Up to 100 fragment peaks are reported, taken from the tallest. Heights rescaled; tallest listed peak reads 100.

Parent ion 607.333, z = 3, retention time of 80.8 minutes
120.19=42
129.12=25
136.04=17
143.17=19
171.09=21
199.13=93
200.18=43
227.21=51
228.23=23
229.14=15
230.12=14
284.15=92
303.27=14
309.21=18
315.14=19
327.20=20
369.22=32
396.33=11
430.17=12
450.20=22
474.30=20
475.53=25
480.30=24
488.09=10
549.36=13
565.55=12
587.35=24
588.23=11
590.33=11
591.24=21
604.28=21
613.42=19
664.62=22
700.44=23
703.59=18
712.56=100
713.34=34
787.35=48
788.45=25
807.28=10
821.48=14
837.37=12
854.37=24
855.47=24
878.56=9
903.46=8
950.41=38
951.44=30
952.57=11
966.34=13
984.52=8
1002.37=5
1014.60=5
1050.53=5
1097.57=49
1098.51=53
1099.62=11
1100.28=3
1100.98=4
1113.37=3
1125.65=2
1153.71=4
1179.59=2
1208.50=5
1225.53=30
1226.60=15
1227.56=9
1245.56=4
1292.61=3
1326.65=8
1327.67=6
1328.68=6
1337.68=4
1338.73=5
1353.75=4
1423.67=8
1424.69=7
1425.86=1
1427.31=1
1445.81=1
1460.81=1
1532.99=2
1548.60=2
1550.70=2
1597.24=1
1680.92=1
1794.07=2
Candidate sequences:
  LLGIPTQFYSLHFQR	0.99
Chemical formula: C87H130N22O21
Bonds covered: 13 of 14
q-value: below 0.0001
Measured neutral mass: 1818.977 Da
Ions assigned:
120.19 → Imm-F
136.04 → Imm-Y
199.13 → a2
227.21 → b2
284.15 → b3
303.27 → y2
369.22 → a4
450.20 → y3
475.53 → y11^3 or y7^2
549.36 → y8^2
587.35 → y4
588.23 → y4 iso1
604.28 → y9-18^2
613.42 → y9^2
700.44 → y5
712.56 → y11^2
787.35 → y6
788.45 → y6 iso1
854.37 → y14^2
950.41 → y7
1097.57 → y8
1208.50 → y9-17
1225.53 → y9
1226.60 → y9 iso1
1326.65 → y10
1327.67 → y10 iso1
1353.75 → b12-17
1423.67 → y11
1424.69 → y11 iso1

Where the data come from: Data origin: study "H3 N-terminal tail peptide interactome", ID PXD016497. Organism: Xenopus laevis. Sample conditions: material: egg extract; extract: biotinylated H3.3 N-terminal tail peptide pull-down, streptavidin beads. Protein cleavage by trypsin. Spectra from Orbitrap Fusion, fragmentation method HCD. Fragment masses are of low resolution, good to about 0.5 m/z.